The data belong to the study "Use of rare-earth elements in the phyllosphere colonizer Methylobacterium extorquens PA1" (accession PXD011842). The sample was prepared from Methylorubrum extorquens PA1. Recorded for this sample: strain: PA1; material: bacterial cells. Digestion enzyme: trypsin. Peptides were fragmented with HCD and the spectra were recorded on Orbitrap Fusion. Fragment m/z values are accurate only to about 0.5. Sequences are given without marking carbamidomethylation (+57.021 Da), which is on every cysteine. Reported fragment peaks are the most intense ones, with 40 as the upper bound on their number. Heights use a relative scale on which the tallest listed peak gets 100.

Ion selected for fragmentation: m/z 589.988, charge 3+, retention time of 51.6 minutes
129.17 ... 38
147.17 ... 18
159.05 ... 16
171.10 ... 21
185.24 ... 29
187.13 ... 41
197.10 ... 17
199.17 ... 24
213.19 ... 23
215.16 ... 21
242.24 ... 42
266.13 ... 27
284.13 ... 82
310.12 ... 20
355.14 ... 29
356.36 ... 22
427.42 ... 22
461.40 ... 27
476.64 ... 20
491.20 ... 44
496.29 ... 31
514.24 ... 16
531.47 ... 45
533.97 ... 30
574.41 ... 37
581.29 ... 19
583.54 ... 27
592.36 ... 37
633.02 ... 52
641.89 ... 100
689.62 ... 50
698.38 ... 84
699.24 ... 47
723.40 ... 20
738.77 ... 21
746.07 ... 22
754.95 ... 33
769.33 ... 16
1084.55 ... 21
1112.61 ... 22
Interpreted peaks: 129.17 -> y1-H2O; 147.17 -> y1; 159.05 -> b2; 266.13 -> y2-H2O; 284.13 -> y2; 355.14 -> b4-H2O; 514.24 -> y4; 533.97 -> y9-H2O++; 583.54 -> y10-H2O++; 592.36 -> y10++; 641.89 -> y11++; 698.38 -> y12++; 723.40 -> y6-H2O; 746.07 -> y13-H2O++; 754.95 -> y13++; 1084.55 -> y9
Leading candidate: ASTLIVVDDIKVDN[Deamidated]HK [highly likely, 95%]
Formula: C77H130N20O27
Explained intensity: 46%